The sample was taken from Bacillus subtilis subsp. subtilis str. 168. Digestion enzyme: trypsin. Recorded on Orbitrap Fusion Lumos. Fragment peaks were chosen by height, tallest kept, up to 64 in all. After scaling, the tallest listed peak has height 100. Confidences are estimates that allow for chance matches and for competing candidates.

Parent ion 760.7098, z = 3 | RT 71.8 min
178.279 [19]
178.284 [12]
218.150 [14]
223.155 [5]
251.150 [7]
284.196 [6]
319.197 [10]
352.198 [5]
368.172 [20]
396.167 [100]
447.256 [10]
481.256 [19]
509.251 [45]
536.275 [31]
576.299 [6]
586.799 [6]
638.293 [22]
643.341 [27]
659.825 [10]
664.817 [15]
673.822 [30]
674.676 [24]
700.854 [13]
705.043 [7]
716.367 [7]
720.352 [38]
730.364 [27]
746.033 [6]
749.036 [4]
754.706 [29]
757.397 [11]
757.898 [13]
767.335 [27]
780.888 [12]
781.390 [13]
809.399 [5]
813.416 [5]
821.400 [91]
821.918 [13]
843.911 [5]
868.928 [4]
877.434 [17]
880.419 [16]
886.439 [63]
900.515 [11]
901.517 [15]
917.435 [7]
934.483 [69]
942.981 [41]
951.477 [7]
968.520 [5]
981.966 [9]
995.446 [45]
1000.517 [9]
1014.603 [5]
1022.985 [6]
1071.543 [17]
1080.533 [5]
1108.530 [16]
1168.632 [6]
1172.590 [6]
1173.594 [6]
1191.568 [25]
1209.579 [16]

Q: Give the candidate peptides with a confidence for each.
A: [-17.0265]-QFHIEEIDLTHLTGSEQTAK
Confidence: 0.99

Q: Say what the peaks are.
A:
* 218.150 = y2
* 319.197 = y3
* 447.256 = y4
* 576.299 = y5
* 720.352 = y7
* 821.400 = y8
* 934.483 = y9
* 1071.543 = y10
* 536.275 = y10 2+
* 1172.590 = y11
* 586.799 = y11 2+
* 643.341 = y12 2+
* 700.854 = y13 2+
* 757.397 = y14 2+
* 821.918 = y15 2+
* 886.439 = y16 2+
* 942.981 = y17 2+
* 674.676 = y18 3+
* 396.167 = b3
* 509.251 = b4
* 638.293 = b5
* 767.335 = b6
* 880.419 = b7
* 995.446 = b8
* 1108.530 = b9
* 1209.579 = b10
* 673.822 = b11 2+
* 730.364 = b12 2+
* 780.888 = b13 2+
* 809.399 = b14 2+
* 917.435 = b16 2+
* 877.434 = y16-H2O 2+
* 1191.568 = b10-H2O
* 664.817 = b11-H2O 2+
* 843.911 = b15-H2O 2+
* 1022.985 = b18-H2O 2+
* 368.172 = a3
* 481.256 = a4
* 1080.533 = a9
* 754.706 = p-H2O 3+
* 223.155 = HI-CO internal
* 251.150 = HI internal
* 352.198 = LTH internal
* 757.898 = y14 2+ M+1
* 781.390 = b13 2+ M+1
* 1173.594 = y11 M+1